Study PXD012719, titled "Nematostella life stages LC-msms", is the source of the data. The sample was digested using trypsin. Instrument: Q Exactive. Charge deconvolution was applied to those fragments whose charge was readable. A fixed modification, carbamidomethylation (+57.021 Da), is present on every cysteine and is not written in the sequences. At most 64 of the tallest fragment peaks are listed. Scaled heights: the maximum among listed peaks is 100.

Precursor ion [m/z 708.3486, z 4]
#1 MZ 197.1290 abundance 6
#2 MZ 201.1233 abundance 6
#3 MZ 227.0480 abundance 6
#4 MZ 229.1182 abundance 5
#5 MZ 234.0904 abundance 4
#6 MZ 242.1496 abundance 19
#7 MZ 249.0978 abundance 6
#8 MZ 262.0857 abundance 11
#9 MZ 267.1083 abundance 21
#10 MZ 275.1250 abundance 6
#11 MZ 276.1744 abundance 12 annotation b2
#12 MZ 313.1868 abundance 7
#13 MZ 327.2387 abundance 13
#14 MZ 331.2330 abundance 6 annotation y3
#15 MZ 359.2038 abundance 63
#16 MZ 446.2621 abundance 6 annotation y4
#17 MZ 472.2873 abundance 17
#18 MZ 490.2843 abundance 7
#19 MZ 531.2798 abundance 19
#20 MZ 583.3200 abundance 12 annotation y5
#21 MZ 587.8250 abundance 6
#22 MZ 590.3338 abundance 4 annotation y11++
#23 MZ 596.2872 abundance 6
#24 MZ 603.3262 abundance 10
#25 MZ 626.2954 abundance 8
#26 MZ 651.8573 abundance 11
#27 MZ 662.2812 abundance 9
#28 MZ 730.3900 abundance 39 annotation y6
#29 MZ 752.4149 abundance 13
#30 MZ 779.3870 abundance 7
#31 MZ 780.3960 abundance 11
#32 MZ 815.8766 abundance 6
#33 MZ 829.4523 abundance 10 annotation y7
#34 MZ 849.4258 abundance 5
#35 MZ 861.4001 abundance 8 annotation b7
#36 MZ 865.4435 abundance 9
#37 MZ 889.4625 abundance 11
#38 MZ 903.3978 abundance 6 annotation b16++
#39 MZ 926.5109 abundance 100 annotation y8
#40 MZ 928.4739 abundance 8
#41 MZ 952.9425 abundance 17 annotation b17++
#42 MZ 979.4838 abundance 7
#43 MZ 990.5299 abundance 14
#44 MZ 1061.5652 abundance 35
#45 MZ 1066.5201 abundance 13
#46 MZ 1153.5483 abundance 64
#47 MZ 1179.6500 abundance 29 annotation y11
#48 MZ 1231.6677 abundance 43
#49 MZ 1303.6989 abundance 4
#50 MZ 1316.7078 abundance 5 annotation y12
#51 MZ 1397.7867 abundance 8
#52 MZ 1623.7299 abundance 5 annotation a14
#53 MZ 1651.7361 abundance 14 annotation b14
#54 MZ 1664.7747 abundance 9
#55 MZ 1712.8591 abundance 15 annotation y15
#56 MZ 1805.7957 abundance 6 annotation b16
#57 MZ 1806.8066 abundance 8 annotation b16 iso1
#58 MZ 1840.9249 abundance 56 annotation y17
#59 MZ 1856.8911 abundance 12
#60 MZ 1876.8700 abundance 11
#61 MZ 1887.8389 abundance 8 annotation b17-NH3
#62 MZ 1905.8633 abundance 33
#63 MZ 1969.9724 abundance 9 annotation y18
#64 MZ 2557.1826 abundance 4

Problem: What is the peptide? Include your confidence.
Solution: FKLDENNEGACVHHPGVPVFHDALK
Conf.: 99%

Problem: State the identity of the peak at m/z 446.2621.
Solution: The ion y4 gives the peak at m/z 446.2621; it corresponds to the last 4 residues (DALK), charge 1+.

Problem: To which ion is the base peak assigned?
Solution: The peak at m/z 926.5109 is the ion y8, which here means the last 8 residues (PVFHDALK), charge 1+.